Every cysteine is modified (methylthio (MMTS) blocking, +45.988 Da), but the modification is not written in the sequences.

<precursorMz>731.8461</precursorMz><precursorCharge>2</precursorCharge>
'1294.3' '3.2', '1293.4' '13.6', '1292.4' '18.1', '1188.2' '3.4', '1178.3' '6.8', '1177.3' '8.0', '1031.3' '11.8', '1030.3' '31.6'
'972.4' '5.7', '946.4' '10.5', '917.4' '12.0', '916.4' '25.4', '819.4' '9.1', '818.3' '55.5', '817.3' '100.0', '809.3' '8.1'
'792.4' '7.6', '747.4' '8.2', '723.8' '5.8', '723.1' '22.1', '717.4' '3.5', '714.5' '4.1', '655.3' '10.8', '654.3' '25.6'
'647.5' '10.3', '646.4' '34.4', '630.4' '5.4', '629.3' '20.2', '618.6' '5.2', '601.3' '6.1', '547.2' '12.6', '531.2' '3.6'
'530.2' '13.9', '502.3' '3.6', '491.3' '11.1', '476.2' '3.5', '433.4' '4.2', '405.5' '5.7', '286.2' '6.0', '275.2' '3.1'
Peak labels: {"y3 +GAK": 275.2, "y5 +TD": 491.3, "y6 +Y": 654.3, "y7 +Y": 817.3, "y8 +V": 916.4, "y9 +N": 1030.3, "y10 +F": 1177.3, "y11 +D": 1292.4, "b3 +VAD": 286.2, "b4 +F": 433.4, "b5 +N": 547.2, "b6 +V": 646.4, "b7 +Y": 809.3, "b8 +Y": 972.4, "b5-NH3": 530.2, "b6-NH3": 629.3, "b7-NH3": 792.4, "p-H2O^2": 723.1, "b5-NH3 isotope": 531.2, "b6-NH3 isotope": 630.4, "b6 isotope": 647.5, "y6 isotope": 655.3, "y7 isotope": 818.3, "y8 isotope": 917.4, "y9 isotope": 1031.3, "y10 isotope": 1178.3, "y11 isotope": 1293.4}
Ranked matches:
1) VADFNVYYTDGAK - 99%
Formula: C67H95N15O22; Calculated mass: 1461.6776 Da; Intensity explained: 87%; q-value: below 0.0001; Measured neutral mass: 1461.678 Da; Order not shown by the fragments: V1-A2, T9-D10, G11-K13

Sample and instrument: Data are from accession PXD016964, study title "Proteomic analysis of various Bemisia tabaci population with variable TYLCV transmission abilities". This sample is of Bemisia tabaci origin. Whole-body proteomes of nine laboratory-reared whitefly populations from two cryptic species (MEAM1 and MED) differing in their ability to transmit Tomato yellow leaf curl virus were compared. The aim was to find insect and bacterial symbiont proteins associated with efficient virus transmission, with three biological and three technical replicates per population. Conditions of this sample: material: whole adult insects; medium: cotton seedlings. Peptides were generated by digestion with trypsin. The experiment used LTQ Orbitrap Velos as its mass spectrometer. Fragments were measured at unit resolution, so match them within 0.5 m/z.